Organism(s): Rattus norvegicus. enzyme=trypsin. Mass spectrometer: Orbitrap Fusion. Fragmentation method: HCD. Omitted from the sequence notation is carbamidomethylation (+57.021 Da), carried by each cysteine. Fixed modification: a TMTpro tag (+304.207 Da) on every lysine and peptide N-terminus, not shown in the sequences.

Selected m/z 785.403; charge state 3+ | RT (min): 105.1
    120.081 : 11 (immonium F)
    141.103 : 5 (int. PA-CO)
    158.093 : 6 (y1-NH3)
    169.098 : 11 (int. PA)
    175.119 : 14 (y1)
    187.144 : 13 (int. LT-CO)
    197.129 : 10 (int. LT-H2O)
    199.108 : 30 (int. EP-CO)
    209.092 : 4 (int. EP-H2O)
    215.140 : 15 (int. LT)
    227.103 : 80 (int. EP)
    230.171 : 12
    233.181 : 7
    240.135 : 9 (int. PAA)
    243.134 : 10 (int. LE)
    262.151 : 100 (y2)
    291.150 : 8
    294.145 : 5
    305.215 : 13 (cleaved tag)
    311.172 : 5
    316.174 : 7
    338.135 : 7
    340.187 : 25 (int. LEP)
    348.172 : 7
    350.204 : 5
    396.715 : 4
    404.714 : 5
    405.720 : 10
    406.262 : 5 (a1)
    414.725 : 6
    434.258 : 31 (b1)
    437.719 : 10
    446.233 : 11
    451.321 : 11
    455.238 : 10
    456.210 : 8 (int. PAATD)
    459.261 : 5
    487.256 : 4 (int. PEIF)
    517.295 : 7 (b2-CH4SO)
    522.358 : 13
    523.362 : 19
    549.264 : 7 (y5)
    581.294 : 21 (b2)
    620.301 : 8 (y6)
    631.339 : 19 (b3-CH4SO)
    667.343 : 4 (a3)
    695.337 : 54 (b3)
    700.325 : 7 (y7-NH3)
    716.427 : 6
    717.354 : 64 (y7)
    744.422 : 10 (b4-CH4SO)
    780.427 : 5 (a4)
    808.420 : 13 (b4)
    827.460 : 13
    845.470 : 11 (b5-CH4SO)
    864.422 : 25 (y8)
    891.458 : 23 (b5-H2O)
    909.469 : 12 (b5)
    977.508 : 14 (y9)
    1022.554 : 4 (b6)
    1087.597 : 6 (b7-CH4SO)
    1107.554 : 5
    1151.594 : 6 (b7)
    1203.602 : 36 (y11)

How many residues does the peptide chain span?
Its length is 18 residues.

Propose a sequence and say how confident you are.
- EM(ox)NLTLEPEIFPAATDSR | near certain, 99%

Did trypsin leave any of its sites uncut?
There are none.

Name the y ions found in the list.
y1, y2, y5, y6, y7, y8, y9 and y11.

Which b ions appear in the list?
b1, b2, b3, b4, b5, b6 and b7.

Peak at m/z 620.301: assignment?
Peak m/z 620.301 -> y6: the last 6 residues (AATDSR), charge 1+.